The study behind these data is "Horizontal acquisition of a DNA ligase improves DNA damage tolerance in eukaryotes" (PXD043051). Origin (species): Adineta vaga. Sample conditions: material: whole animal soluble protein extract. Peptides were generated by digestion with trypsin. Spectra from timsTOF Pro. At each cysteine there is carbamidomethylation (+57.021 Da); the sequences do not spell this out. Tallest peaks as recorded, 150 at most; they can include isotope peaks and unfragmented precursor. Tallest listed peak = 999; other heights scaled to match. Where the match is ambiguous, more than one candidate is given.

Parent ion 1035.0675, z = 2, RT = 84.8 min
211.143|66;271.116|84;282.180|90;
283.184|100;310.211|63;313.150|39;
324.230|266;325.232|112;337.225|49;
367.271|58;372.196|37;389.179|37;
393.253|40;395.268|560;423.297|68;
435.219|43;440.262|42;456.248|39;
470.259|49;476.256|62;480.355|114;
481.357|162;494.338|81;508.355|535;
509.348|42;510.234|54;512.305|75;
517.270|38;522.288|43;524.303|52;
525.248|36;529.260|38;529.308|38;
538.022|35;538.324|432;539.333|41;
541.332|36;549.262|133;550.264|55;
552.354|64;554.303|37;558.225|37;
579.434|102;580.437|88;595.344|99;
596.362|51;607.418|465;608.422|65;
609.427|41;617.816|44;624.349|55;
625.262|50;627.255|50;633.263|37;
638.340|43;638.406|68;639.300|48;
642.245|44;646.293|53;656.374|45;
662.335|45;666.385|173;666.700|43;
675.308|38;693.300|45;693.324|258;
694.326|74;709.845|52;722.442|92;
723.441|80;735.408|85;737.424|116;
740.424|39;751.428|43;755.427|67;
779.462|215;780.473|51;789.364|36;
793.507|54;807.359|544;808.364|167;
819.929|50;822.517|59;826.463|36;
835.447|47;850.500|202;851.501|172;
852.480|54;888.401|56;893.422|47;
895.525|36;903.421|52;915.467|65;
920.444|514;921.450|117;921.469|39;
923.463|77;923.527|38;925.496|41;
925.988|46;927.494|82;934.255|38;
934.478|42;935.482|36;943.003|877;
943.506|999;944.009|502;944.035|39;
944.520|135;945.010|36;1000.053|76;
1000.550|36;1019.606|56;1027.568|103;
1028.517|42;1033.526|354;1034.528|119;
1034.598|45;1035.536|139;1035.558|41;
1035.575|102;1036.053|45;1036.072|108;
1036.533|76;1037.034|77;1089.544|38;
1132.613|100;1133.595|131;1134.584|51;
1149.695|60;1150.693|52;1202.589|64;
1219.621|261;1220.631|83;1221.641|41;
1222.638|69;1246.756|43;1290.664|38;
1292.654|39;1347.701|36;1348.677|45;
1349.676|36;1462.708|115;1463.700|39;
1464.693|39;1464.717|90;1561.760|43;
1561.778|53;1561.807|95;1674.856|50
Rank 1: ALPLLVDGASVILNGSNSSNK, 0.99
Mods: none
Elemental formula: C89H153N25O31
Theoretical neutral mass: 2068.1164 Da
Explained intensity: 59%
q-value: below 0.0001
Source protein: Short-chain dehydrogenase-like protein (A0A0N9M4Z5)
Residues: 84-104
Order taken from the database: A1-L2, G15-S16, S18-K21
Marked peaks: 943.51 y19++ M+1 | 943.00 y19++ | 395.27 b4 | 807.36 y8 | 508.36 b5 | 920.44 y9 | 944.01 y19++ M+2 | 607.42 b6 | 538.32 int(PLLVD) | 324.23 int(LPL) | 1219.62 y12 | 693.32 y7 | 779.46 b8 | 850.50 b9 | 851.50 b9 M+1 | 808.36 y8 M+1 | 549.26 y5 | 921.45 y9 M+1 | 1462.71 y15 | 480.36 a5 | 325.23 int(LPL) M+1 | 1132.61 y11 | 595.34 int(PLLVDG) | 722.44 b7 | 282.18 b3 | 1220.63 y12 M+1 | 723.44 b7 M+1 | 694.33 y7 M+1 | 423.30 int(PLLV) | 211.14 int(LP) | 608.42 b6 M+1 | 1202.59 y12-NH3 | 1149.70 b12 | 367.27 a4 | 550.26 y5 M+1 | 1561.78 y16 | 1150.69 b12 M+1 | 903.42 y9-NH3 | 1674.86 y17 | 435.22 y4 | 934.48 y19-NH3++ | 1221.64 y12 M+2 | 609.43 b6 M+2 | 1463.70 y15 M+1 | 1464.69 y15 M+2 | 517.27 y10++ | 675.31 y7-H2O | 1290.66 y13 | 1347.70 y14